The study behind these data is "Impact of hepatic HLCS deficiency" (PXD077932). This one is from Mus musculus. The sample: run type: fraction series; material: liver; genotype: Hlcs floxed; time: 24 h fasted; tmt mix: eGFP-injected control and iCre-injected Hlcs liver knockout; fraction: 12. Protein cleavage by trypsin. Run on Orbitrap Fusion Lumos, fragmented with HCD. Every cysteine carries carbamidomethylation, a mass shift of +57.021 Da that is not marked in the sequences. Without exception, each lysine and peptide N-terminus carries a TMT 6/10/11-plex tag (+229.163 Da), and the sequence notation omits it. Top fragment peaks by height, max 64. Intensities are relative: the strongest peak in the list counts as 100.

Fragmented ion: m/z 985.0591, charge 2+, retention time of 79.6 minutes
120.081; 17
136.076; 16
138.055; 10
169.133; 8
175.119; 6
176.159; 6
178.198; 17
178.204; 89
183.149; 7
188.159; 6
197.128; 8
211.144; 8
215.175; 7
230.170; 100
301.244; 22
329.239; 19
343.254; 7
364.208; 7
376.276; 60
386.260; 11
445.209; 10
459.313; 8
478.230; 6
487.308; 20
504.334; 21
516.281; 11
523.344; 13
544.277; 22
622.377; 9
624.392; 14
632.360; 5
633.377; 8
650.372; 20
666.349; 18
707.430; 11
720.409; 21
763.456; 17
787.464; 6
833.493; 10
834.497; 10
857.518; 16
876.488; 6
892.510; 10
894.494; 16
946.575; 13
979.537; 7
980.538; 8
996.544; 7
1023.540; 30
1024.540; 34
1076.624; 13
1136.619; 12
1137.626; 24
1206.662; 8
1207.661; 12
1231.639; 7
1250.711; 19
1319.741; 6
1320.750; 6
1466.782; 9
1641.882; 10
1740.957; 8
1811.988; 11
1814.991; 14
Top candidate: VGTYLMELLSEQK (prob. 99%)
Backbone bonds with an ion: 12 of 12
Protein match: Ethanolamine-phosphate phospho-lyase (Etnppl, Q8BWU8)
Position in protein: 339-351
Organism: Mus musculus
Precursor neutral mass: 1968.104 Da
Order not fixed by the main ion series: none
Ions assigned: {"tag ion": 230.17, "y1": 376.28, "b7 M+1": 1024.54, "b7": 1023.54, "a1": 301.24, "y4": 720.41, "y2": 504.33, "b3": 487.31, "b4": 650.37, "b1": 329.24, "b5": 763.46, "imm Y": 136.08, "b6": 894.49, "y6": 946.58, "b8": 1136.62, "b2": 386.26, "y5 M+1": 834.50, "y5": 833.49, "a4": 622.38, "y3": 633.38, "a3": 459.31, "y8": 1206.66, "y9 M+1": 1320.75, "y9": 1319.74, "b6-H2O": 876.49, "b4-H2O": 632.36}